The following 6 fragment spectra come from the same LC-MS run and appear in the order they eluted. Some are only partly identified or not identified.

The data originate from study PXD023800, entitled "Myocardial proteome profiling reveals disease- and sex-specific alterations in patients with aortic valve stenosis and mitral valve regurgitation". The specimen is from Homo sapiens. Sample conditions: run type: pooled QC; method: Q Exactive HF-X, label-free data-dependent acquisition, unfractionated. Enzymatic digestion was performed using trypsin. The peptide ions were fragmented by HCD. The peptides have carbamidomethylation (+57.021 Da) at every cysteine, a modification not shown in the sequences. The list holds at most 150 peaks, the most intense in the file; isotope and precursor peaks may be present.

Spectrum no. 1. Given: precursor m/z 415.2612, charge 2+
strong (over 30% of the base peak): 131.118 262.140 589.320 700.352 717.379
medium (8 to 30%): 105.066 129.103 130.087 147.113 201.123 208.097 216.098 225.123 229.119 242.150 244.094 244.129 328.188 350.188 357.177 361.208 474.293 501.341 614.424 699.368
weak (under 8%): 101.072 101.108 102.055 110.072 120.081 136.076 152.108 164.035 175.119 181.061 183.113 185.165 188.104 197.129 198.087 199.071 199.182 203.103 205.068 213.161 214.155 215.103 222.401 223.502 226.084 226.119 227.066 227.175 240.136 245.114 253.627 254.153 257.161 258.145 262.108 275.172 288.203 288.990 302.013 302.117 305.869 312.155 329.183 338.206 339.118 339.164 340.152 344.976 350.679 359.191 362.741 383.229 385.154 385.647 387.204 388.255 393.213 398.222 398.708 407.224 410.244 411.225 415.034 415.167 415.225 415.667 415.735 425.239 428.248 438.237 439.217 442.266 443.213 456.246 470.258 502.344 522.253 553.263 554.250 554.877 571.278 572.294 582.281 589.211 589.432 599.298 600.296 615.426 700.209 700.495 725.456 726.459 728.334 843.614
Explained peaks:
147.113: y1 +K
275.172: y2 +Q
388.255: y3 +L
501.341: y4 +L
614.424: y5 +L
216.098: b2 +SQ
329.183: b3 +L
442.266: b4 +L
129.103: y1-H2O
130.087: y1-NH3
257.161: y2-H2O
258.145: y2-NH3
725.456: y6-NH3
198.087: b2-H2O
199.071: b2-NH3
312.155: b3-NH3
425.239: b4-NH3
188.104: a2
101.072: Q immonium
101.108: K immonium
502.344: y4 iso1
615.426: y5 iso1
726.459: y6-NH3 iso1
Putative peptide: SQLLLQK
Probability correct: 90%
Another precursor seems to contribute: LQDLVDK, 2+, precursor 415.73. Ions: b2 242.150, y2 262.140, b3 357.177, y3 361.208, b4 470.258, y4 474.293, y5 589.320, y6 717.379

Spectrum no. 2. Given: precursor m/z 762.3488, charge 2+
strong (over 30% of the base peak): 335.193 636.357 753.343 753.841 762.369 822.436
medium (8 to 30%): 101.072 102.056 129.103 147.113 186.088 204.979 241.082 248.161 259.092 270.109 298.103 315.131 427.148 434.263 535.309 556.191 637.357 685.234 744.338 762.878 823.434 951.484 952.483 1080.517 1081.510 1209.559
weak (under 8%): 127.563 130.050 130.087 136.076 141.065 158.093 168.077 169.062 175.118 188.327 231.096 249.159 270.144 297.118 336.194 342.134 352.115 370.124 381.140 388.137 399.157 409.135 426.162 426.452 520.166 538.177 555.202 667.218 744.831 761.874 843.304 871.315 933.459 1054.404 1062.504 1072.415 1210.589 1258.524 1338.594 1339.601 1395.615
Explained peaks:
147.113: y1 +K
248.161: y2 +T
335.193: y3 +S
434.263: y4 +V
535.309: y5 +T
636.357: y6 +T
822.436: y7 +W
951.484: y8 +E
1080.517: y9 +E
1209.559: y10 +E
1338.594: y11 +E
1395.615: y12 +G
186.088: b2 +QG
315.131: b3 +E
129.103: y1-H2O
130.087: y1-NH3
933.459: y8-H2O
1062.504: y9-H2O
168.077: b2-H2O
169.062: b2-NH3
297.118: b3-H2O
298.103: b3-NH3
426.162: b4-H2O
427.148: b4-NH3
555.202: b5-H2O
556.191: b5-NH3
685.234: b6-NH3
871.315: b7-NH3
1072.415: b9-H2O
1258.524: b11-H2O
101.072: a1
158.093: a2
753.343: precursor-H2O++
231.096: internal EE-CO
241.082: internal EE-H2O
259.092: internal EE
370.124: internal EEE-H2O
388.137: internal EEE
102.056: E immonium
336.194: y3 iso1
637.357: y6 iso1
753.841: precursor-H2O++ iso1
823.434: y7 iso1
952.483: y8 iso1
1339.601: y11 iso1
Putative peptide: QGEEEEWTTVSTK
Probability correct: 99%

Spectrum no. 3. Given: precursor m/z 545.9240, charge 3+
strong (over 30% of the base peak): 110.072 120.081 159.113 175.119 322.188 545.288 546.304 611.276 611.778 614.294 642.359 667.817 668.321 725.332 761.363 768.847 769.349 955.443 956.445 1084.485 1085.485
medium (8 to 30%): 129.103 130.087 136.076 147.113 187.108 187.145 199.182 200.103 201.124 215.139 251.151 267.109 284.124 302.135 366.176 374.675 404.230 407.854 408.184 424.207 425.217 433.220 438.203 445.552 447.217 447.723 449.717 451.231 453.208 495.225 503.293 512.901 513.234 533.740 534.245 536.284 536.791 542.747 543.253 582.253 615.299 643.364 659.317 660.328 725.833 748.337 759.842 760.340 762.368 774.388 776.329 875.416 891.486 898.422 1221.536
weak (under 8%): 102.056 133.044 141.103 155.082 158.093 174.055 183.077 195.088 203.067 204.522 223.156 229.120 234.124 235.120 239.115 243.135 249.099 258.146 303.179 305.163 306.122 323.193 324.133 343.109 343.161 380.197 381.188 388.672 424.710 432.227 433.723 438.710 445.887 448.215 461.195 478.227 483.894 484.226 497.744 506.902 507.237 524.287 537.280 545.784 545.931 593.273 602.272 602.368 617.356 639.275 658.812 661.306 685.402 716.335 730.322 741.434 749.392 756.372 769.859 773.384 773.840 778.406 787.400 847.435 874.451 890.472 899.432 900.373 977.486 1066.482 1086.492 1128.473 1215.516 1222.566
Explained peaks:
175.119: y1 +R
322.188: y2 +F
451.231: y3 +E
614.294: y4 +Y
761.363: y5 +F
381.188: y5++
898.422: y6 +H
449.717: y6++
955.443: y7 +G
478.227: y7++
1084.485: y8 +E
542.747: y8++
1221.536: y9 +H
611.276: y9++
667.817: y10++ +L
725.332: y11++ +D
483.894: y11+++
768.847: y12++ +S
512.901: y12+++
187.108: b2 +VS
302.135: b3 +D
438.203: b8++
593.273: b10++ +FY
158.093: y1-NH3
305.163: y2-NH3
433.220: y3-H2O
1066.482: y8-H2O
533.740: y8-H2O++
602.272: y9-H2O++
658.812: y10-H2O++
759.842: y12-H2O++
284.124: b3-H2O
159.113: a2
195.088: internal GH
201.124: internal DL-CO
203.067: internal SD
223.156: internal LH-CO
229.120: internal DL
239.115: internal HE-CO
249.099: internal HE-H2O
251.151: internal LH
267.109: internal HE
306.122: internal HEG-H2O
324.133: internal HEG
366.176: internal DLH
453.208: internal SDLH
102.056: E immonium
110.072: H immonium
120.081: F immonium
136.076: Y immonium
323.193: y2 iso1
484.226: y11+++ iso1
513.234: y12+++ iso1
534.245: y8-H2O++ iso1
543.253: y8++ iso1
611.778: y9++ iso1
615.299: y4 iso1
668.321: y10++ iso1
725.833: y11++ iso1
760.340: y12-H2O++ iso1
762.368: y5 iso1
769.349: y12++ iso1
899.432: y6 iso1
956.445: y7 iso1
1085.485: y8 iso1
1086.492: y8 iso2
Putative peptide: VSDLHEGHFYEFR
Probability correct: 99%

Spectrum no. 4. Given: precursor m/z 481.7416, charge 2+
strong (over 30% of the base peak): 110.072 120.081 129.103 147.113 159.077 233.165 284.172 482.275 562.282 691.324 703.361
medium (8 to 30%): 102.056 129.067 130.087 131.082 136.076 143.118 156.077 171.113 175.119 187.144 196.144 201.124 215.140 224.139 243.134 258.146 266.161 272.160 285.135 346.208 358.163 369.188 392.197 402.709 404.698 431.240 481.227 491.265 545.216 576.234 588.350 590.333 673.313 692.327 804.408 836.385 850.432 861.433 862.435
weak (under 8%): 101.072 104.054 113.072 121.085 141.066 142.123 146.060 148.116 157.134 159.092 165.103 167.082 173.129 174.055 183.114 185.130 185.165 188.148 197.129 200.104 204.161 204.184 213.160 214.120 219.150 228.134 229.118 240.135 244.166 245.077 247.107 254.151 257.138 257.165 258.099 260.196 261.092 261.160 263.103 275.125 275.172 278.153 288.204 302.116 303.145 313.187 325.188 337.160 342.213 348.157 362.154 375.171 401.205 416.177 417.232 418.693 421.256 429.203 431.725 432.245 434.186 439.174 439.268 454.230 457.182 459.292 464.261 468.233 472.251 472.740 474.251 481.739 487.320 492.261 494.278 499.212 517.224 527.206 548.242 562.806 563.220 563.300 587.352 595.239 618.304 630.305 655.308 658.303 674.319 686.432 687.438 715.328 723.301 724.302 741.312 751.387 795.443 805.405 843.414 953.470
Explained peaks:
147.113: y1 +K
278.153: y2 +M
691.324: y5 +FEH
804.408: y6 +L
402.709: y6++
861.433: y7 +G
159.077: b2 +TG
272.160: b3 +L
129.103: y1-H2O
130.087: y1-NH3
673.313: y5-H2O
337.160: y5-H2O++
843.414: y7-H2O
141.066: b2-H2O
254.151: b3-H2O
131.082: a2
244.166: a3
472.740: precursor-H2O++
481.739: precursor++
545.216: internal FEHM
102.056: E immonium
104.054: M immonium
110.072: H immonium
120.081: F immonium
121.085: F immonium iso1
148.116: y1 iso1
674.319: y5-H2O iso1
692.327: y5 iso1
805.405: y6 iso1
862.435: y7 iso1
Putative peptide: TGLFEHMK
Probability correct: 70%
Other contenders: TGLEFHMK (25%)
The order of two neighbouring residues is in doubt.

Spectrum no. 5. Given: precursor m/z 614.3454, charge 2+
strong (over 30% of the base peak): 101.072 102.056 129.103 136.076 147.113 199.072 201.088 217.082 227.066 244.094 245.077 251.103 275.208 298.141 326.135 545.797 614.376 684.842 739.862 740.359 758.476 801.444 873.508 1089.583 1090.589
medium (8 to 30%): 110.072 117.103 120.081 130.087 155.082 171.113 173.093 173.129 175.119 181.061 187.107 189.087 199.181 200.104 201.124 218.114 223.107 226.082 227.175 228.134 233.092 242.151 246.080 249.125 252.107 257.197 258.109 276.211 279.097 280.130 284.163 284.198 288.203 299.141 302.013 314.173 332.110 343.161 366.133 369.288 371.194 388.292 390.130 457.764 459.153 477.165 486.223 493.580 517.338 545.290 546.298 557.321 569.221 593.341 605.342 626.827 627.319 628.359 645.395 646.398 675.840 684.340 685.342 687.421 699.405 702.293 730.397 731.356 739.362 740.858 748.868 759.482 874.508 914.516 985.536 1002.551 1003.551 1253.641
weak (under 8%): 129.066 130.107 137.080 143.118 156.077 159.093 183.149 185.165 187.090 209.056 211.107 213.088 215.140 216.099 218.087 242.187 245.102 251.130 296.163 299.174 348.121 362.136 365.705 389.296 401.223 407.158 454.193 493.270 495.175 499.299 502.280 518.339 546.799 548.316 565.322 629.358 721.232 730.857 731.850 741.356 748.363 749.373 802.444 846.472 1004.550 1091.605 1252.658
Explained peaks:
175.119: y1 +R
593.341: y5
730.397: y6 +H
365.705: y6++
801.444: y7 +A
401.223: y7++
914.516: y8 +L
457.764: y8++
201.088: b2 +EA
314.173: b3 +L
296.163: b3-H2O
102.056: a1
173.093: a2
605.342: precursor-H2O++
110.072: H immonium
120.081: F immonium
802.444: y7 iso1
Putative peptide: EALLAHSFLAR
Probability correct: 90%
Another precursor seems to contribute: EDVQDYSEDLQEIKK, 3+, precursor 613.63. Ions: y1 147.113, b2 245.077, y2 275.208, y3 388.292, y4 517.338, y5 645.395, y6 758.476, y7 873.508, y8 1002.551, y9 1089.583

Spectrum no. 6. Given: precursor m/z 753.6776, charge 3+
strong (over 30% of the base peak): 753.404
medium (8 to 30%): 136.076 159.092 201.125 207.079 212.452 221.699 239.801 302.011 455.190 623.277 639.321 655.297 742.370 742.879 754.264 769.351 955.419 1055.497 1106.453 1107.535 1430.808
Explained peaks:
207.079: y2 +GM
1106.453: y12
655.297: b6
769.351: b7 +N
955.419: b8 +W
455.190: internal PEGGGG
136.076: Y immonium
159.092: W immonium
Putative peptide: DPSQNINWVVPEGGGGPAYNGM
Probability correct: 60%